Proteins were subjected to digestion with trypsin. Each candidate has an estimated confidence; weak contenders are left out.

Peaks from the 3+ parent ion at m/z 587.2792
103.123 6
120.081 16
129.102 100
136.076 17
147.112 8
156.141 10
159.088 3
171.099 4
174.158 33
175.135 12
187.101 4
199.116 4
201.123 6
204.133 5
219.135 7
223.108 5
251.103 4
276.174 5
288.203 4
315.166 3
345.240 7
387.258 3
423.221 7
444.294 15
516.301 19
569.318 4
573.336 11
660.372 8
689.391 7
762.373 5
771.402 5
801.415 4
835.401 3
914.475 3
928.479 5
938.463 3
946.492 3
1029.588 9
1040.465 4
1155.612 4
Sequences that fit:
1. FKLEEDYDM(ox)EGVLR (confidence 99%)
Mods: oxidation on M9 | Bond coverage: 7 of 13 | Precursor neutral mass: 1758.816 Da | Residues whose order the peaks leave open: F1-K2, L3-D6, G11-V12, L13-R14
Assigned peaks:
| m/z | ion |
|---|---|
| 288.203 | y2 |
| 444.294 | y4 |
| 573.336 | y5 |
| 835.401 | y7 |
| 276.174 | b2 |
| 762.373 | b6 |
| 1040.465 | b8 |
| 771.402 | y7-CH4SO |
| 315.166 | b5-H2O++ |
| 120.081 | immonium F |
| 136.076 | immonium Y |